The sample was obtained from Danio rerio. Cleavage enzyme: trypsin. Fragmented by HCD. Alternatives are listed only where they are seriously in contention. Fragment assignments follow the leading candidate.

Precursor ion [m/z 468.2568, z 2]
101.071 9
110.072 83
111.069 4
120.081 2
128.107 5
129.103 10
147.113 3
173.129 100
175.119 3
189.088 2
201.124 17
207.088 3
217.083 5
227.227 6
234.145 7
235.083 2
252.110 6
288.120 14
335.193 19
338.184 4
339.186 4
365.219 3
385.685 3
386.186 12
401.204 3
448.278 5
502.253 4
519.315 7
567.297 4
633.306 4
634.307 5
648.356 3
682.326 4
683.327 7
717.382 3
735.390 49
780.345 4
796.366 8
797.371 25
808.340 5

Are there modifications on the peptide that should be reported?
None to report.

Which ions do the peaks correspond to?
{"129.10": "y1-H2O", "147.11": "y1", "173.13": "a2", "189.09": "int TS", "201.12": "b2", "217.08": "int SE", "234.15": "y2", "288.12": "int SEA", "335.19": "y3", "401.20": "int SEAI", "448.28": "y4", "519.32": "y5", "648.36": "y6", "717.38": "y7-H2O", "735.39": "y7"}

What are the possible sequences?
TVSEAITSK
Est. probability: 0.99
Close rivals: n/a

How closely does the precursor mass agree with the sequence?
m/z (calc) = 468.2558; error = +2.1 ppm.

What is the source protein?
Zona pellucida protein AX 1 precursor (zpax1, A0A8M1PLH2), residues 194 to 202.

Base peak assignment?
m/z 173.129 is a2: the first 2 residues (TV), charge 1+, minus CO.

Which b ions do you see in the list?
b2.